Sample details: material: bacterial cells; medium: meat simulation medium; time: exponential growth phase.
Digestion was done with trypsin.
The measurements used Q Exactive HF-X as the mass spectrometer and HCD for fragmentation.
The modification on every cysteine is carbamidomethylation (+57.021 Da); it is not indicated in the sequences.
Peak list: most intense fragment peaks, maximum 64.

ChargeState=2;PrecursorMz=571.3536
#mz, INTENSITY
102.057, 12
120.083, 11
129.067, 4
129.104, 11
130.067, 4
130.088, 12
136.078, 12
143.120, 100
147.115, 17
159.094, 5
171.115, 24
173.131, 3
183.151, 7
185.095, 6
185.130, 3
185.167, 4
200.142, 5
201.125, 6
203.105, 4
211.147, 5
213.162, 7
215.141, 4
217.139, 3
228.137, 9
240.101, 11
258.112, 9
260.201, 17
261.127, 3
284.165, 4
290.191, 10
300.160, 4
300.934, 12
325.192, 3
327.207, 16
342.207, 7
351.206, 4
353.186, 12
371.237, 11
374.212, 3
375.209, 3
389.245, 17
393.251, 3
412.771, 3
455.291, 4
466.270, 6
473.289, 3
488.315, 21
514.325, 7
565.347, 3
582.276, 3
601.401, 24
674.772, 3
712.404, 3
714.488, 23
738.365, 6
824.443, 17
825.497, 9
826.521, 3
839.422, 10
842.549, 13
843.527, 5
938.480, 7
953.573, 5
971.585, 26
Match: GIEQLLVELK (prob. 99%)
PTMs: none
Elemental formula: C52H92N12O16
Monoisotopic mass: 1140.6754 Da
Explained intensity: 60%
Bond coverage: 8 of 9
Ions assigned: 143.12 a2, 971.59 y8, 601.40 y5, 171.12 b2, 714.49 y6, 488.32 y4, 389.25 y3, 147.12 y1, 260.20 y2, 842.55 y7, 130.09 y1-NH3, 102.06 imm. E, 371.24 y3-H2O, 240.10 EQ-H2O internal, 129.10 y1-H2O, 258.11 EQ internal, 342.21 LVE internal, 213.16 LV internal, 953.57 y8-H2O, 185.17 LV-CO internal, 300.16 b3, 455.29 LLVE internal, 412.77 y7-H2O++